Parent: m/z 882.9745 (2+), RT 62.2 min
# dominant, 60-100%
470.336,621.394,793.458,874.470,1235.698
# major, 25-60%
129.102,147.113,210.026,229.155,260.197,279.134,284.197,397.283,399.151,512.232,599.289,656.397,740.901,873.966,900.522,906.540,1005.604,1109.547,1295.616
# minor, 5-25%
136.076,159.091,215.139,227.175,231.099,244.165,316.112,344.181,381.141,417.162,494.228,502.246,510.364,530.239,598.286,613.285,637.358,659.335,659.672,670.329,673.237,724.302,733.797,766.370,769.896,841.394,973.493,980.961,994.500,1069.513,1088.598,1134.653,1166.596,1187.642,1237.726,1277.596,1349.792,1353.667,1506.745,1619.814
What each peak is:
- 874.470: p-H2O++ iso1
- 1235.698: y11+
- 470.336: y4+
- 793.458: y7+
- 873.966: p-H2O++
- 129.102: y1-H2O+
- 399.151: b4-H2O+
- 906.540: y8+
- 656.397: y6+
- 1295.616: b12+
- 1005.604: y9+
- 147.113: y1+
- 1109.547: b10+
- 512.232: b5-H2O+
- 260.197: y2+
- 215.139: internal TI
- 1134.653: y10+
- 417.162: b4+
- 1277.596: b12-H2O+
- 316.112: b3+
- 231.099: internal ET
- 841.394: b8-H2O+
- 344.181: internal ETI
- 613.285: b6-H2O+
- 227.175: internal II
Peptide: EGETITEVIHGEPIIK 0.99
Modified residues: none; Elemental formula: C78H129N19O27; Intensity explained: 53%; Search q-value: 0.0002; Order not fixed by the main ion series: E1-E3, G11-E12, P13-I14

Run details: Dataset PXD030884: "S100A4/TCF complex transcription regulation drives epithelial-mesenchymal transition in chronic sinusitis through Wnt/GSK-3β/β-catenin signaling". Origin (species): Homo sapiens. Digestion enzyme: trypsin. The peptide ions were fragmented by HCD; the mass spectrometer was Q Exactive HF.